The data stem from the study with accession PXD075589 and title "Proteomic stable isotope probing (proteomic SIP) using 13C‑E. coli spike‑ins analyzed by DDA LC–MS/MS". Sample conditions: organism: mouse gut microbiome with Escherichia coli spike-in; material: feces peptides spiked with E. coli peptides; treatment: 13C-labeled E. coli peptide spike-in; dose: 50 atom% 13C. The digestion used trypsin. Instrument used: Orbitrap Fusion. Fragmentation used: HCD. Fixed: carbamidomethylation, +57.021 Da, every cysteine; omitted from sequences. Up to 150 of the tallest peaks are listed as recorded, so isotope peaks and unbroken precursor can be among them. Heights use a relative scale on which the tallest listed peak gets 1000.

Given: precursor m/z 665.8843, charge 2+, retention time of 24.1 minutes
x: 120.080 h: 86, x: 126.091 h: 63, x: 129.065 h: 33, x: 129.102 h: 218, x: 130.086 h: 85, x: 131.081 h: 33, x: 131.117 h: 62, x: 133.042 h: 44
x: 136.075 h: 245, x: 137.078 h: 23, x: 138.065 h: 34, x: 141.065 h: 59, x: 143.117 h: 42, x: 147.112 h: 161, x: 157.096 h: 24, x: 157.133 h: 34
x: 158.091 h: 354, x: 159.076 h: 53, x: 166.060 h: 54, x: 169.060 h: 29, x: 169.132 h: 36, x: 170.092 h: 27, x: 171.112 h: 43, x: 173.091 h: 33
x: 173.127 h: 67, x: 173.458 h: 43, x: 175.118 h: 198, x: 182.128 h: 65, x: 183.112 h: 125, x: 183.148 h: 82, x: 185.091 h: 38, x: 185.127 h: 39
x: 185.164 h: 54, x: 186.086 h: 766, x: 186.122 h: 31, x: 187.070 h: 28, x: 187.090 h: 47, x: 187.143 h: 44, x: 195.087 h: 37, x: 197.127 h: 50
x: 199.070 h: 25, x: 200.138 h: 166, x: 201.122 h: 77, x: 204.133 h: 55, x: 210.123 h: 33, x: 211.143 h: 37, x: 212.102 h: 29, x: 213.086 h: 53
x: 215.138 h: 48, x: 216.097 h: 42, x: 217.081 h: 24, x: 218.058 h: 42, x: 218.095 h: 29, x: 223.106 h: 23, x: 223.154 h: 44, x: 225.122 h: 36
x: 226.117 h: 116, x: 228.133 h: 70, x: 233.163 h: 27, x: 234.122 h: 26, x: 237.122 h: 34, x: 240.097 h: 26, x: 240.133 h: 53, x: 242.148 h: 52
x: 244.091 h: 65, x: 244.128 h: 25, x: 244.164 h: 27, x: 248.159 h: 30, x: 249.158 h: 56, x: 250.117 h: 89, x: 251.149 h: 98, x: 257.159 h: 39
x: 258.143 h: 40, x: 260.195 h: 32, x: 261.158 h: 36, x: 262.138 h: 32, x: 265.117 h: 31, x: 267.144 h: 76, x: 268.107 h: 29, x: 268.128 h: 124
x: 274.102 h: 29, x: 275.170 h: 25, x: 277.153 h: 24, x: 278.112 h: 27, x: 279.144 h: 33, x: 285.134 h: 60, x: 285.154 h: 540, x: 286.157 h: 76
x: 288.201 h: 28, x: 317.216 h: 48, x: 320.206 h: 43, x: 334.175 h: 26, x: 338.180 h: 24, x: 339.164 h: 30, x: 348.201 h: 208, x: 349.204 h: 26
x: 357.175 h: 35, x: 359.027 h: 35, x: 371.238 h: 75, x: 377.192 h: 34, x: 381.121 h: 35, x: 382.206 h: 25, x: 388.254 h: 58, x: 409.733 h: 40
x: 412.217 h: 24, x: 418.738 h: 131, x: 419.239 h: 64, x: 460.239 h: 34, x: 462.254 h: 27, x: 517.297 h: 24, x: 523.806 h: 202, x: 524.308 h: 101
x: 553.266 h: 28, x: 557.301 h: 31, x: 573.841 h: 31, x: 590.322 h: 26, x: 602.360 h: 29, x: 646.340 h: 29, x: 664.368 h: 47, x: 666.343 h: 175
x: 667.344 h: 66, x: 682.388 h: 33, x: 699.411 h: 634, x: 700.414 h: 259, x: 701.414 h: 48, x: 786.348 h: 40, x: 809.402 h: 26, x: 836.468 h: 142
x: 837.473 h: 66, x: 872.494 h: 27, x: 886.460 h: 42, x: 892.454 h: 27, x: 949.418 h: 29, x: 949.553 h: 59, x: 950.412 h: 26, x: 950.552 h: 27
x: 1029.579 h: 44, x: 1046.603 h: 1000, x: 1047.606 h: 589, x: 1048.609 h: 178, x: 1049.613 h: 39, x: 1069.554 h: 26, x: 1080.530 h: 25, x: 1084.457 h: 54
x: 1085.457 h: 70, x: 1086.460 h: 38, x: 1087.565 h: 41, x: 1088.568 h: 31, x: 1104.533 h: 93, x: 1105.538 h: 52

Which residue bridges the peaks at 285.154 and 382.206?
The observed gap, 97.052, agrees with the residue mass of proline (P), 97.053.

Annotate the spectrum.
1046.60 y9, 186.09 b2, 699.41 y6, 1047.61 y9 13C, 285.15 b3, 158.09 a2, 700.41 y6 13C, 348.20 internal PLH, 523.81 y9²⁺, 175.12 y1, 1048.61 y9 13C2, 836.47 y7, 418.74 y7²⁺, 183.11 internal TV-H2O, 268.13 b3-NH3, 524.31 y9²⁺ 13C, 251.15 internal LH, 183.15 internal PL-CO, 201.12 internal TV, 267.14 b3-H2O, 286.16 b3 13C, 173.13 internal TV-CO, 837.47 y7 13C, 419.24 y7²⁺ 13C, 949.55 y8, 197.13 internal VP, 701.41 y6 13C2, 187.09 b2 13C, 1029.58 y9-NH3, 223.15 internal LH-CO, 171.11 internal AV, 143.12 internal AV-CO, 216.10 internal NT, 409.73 y7-H2O²⁺, 257.16 a3, 1049.61 y9 13C3, 211.14 internal PL, 169.13 internal VP-CO, 682.39 y6-NH3, 212.10 internal PN, 602.36 y5, 169.06 b2-NH3, 288.20 y2, 950.55 y8 13C, 349.20 internal PLH 13C, 382.21 b4, 412.22 internal PNTV

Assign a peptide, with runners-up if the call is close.
NAVPLHPNTVLR 0.99

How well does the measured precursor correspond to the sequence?
Referenced to the computed m/z of 665.8831, the error is +1.7 ppm.